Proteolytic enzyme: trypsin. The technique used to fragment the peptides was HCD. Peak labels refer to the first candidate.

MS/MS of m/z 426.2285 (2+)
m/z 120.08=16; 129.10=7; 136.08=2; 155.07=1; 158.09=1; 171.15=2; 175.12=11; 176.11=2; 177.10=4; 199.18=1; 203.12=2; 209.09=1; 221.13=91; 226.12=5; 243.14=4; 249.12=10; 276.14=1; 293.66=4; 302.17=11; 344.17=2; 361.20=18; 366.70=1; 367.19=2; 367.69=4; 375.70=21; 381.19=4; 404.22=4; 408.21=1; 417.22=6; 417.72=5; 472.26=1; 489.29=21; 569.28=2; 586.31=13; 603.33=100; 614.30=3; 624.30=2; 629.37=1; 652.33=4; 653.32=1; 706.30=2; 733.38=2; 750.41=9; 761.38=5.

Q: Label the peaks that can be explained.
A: {"603.33": "y4", "221.13": "a2", "375.70": "y5 2+", "489.29": "y3", "361.20": "y2", "120.08": "F immonium", "586.31": "y4-NH3", "175.12": "y1", "302.17": "y4 2+", "249.12": "b2", "750.41": "y5", "417.22": "parent-H2O 2+", "417.72": "parent-NH3 2+", "243.14": "int(NK)", "293.66": "y4-NH3 2+", "367.19": "y5-NH3 2+", "733.38": "y5-NH3", "344.17": "y2-NH3", "158.09": "y1-NH3"}

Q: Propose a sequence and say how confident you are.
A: TFNKWR, probability 99%

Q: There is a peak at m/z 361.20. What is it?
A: m/z 361.20 is due to y2, that is, the last 2 residues (WR), charge 1+.

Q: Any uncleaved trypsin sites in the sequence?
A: No cut occurred after K4, so the count is 1.

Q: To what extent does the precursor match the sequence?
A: Referenced to the computed m/z of 426.2298, the error is -3.0 ppm.